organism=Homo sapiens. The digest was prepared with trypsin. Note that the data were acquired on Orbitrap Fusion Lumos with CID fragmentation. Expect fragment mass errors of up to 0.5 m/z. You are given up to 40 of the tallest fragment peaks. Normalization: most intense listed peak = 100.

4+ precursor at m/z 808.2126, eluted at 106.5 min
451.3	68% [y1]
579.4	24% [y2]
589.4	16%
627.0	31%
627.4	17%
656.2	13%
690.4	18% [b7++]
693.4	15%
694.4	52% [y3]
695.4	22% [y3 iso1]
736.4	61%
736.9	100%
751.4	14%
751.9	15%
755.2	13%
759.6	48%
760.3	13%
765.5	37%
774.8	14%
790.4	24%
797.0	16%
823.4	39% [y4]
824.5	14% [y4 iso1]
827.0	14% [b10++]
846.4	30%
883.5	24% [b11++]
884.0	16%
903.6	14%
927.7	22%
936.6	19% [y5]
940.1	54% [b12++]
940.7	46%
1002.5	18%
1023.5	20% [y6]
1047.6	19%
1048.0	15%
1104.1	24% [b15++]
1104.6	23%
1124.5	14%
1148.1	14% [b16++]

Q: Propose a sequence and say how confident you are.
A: (tmtpro)-ESLK(tmtpro)AELGTDLLSQLSLEDQK(tmtpro) (0.99)

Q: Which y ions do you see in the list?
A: y1, y2, y3, y4, y5 and y6.